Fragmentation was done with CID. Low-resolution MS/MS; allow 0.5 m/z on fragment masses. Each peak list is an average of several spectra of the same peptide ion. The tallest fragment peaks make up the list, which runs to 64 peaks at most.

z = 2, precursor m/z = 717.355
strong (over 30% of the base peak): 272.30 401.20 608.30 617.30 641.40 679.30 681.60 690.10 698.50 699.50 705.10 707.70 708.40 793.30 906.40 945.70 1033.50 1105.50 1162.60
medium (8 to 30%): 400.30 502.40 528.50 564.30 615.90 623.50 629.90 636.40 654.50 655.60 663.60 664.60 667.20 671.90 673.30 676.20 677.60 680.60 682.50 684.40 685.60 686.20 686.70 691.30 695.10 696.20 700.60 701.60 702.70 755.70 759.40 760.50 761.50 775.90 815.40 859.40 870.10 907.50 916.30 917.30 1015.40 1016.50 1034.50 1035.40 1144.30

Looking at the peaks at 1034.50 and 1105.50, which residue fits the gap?
They sit 71.00 apart, and that matches alanine (A) (residue mass 71.04).

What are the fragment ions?
272.30  y2 +PR
401.20  y3 +E
564.30  y4 +Y
679.30  y5 +D
793.30  y6 +N
906.40  y7 +I
1034.50  y8 +Q
1105.50  y9 +A
617.30  y10^2 +Q
400.30  b4
641.40  b6 +QI
1033.50  b9 +NDY
1162.60  b10 +E
1015.40  b9-H2O
1016.50  b9-NH3 or y8-H2O
708.40  parent-H2O^2
907.50  y7+i
1035.40  y8+i

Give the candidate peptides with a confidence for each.
SIQAQINDYEPR [0.99]